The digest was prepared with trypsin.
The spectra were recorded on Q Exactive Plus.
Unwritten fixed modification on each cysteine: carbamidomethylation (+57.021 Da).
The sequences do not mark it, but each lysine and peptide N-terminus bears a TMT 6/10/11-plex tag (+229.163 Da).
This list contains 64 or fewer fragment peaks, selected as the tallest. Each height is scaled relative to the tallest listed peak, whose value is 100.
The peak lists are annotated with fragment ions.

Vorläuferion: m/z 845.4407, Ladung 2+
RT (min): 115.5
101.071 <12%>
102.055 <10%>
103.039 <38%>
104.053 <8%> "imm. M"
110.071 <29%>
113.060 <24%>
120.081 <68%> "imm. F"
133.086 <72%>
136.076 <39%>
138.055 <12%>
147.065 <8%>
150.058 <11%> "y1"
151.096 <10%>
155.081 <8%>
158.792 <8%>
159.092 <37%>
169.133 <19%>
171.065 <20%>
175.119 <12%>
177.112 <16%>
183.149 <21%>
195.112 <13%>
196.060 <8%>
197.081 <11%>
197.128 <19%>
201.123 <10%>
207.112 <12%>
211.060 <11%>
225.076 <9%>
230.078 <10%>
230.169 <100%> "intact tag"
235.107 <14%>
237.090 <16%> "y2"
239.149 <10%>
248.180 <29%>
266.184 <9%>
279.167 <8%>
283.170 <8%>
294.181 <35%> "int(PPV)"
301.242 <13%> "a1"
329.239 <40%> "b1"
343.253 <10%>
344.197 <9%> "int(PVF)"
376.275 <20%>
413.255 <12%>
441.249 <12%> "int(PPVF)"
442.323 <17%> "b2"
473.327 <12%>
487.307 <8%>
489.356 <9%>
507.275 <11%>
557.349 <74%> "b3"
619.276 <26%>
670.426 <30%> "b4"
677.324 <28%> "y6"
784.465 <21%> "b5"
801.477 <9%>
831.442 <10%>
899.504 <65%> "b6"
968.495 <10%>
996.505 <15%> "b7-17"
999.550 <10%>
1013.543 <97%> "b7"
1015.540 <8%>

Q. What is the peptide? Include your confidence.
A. VLDINDNPPVFSM
Estimated probability: 0.99

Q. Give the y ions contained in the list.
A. y1, y2 and y6.

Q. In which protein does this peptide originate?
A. Desmoglein-1 (DSG1, Q02413, Homo sapiens), residues 147 to 159 (not unique: other genes encoding it, 1).